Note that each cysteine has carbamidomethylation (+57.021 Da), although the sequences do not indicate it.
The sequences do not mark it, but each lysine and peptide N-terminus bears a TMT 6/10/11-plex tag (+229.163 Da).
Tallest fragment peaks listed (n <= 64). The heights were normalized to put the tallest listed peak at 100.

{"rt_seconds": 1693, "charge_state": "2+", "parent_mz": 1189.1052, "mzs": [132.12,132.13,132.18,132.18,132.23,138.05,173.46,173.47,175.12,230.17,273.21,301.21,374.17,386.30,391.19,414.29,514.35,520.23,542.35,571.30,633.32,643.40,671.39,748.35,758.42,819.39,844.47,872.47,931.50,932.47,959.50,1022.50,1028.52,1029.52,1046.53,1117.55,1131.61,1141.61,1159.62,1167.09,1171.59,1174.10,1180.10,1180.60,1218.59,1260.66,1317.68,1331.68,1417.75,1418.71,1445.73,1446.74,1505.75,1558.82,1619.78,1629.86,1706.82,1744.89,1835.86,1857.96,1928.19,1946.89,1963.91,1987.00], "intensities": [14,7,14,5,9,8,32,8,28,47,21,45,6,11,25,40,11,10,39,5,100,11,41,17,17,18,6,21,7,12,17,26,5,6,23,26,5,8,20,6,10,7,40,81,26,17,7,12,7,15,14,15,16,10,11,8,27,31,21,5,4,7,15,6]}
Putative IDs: {"ALQESNSSLTGQLADLESER": "secure, 99%"}
Molecular formula: C95[13C]4H166N27[15N]O39 | Error: -0.5 ppm | Share of listed intensity explained: 87% | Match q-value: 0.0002 | Taxon: Homo sapiens
Explained peaks: 633.32 y5; 1180.60 parent-NH3^2; 230.17 cleaved tag; 301.21 b1; 671.39 b4; 1180.10 parent-H2O^2; 414.29 b2; 542.35 b3; 1744.89 b15; 175.12 y1; 1706.82 y16; 1218.59 y11; 1117.55 y10; 391.19 y3; 1046.53 b8; 273.21 a1; 1835.86 y17; 872.47 b6; 1159.62 b9; 819.39 y7; 748.35 y6; 959.50 b7; 758.42 b5; 1260.66 b10; 1505.75 y14; 1418.71 y13; 1963.91 y18; 1446.74 b12 M+1; 1445.73 b12; 932.47 y8; 1331.68 y12; 386.30 a2; 1619.78 y15; 514.35 a3; 643.40 a4; 520.23 y4; 1558.82 b13; 1629.86 b14; 1141.61 b9-H2O; 931.50 a7; 1317.68 b11; 1417.75 a12; 1946.89 y18-NH3; 1029.52 b8-H2O M+1; 374.17 y3-NH3; 844.47 a6; 1987.00 b17; 1028.52 b8-H2O; 1857.96 b16; 1131.61 a9

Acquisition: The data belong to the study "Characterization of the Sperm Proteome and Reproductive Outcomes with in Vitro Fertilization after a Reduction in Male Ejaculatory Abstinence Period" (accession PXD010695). Species of origin: Homo sapiens. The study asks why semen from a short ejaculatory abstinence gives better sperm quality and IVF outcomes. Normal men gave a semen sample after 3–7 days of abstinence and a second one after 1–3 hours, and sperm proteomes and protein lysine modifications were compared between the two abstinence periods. Sample conditions: material: sperm from semen; clinical group: normal. The digest was prepared with trypsin. Fragmentation: HCD; instrument: Orbitrap Fusion.